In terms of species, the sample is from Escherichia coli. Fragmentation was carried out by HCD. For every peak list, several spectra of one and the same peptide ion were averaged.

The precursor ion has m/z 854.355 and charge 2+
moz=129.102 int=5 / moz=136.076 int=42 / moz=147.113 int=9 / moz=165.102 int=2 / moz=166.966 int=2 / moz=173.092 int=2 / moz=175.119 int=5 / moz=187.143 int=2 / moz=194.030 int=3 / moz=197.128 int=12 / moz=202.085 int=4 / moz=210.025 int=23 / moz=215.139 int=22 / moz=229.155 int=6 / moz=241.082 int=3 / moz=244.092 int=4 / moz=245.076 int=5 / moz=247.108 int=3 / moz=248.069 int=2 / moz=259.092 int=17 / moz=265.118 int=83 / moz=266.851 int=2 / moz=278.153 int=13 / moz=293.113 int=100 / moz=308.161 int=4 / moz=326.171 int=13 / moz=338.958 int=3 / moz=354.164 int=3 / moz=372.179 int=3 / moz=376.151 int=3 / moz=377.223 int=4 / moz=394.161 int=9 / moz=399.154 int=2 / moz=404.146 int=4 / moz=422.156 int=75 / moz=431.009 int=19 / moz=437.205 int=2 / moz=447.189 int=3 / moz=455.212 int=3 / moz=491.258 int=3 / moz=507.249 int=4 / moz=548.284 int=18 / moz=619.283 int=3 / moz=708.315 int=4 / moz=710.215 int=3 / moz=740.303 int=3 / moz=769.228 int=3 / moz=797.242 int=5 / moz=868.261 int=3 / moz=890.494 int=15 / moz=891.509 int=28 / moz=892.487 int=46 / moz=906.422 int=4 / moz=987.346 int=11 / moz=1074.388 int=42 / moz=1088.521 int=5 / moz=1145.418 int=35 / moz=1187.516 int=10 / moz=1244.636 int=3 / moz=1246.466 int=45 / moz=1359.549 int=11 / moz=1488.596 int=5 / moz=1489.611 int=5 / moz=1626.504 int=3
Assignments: 129.10 = y1-H2O | 136.08 = Y immonium | 147.11 = y1 | 265.12 = a2 | 293.11 = b2 | 354.16 = int(EEI-H2O) | 372.18 = int(EEI) | 394.16 = a3 | 404.15 = b3-H2O | 422.16 = b3
Candidate: YEEITASCSC(+57.02)GNVM(+15.99)K (0.90)
PTMs: carbamidomethylation on C10 and oxidation on M14
Elemental formula: C68H110N18O27S3
Calculated monoisotopic mass: 1706.6950 Da
Protein: Large ribosomal subunit protein bL31 (rpmE, P0A7M9)
Species: Escherichia coli
Residues the ladder does not order: Y1-E2, I4-M14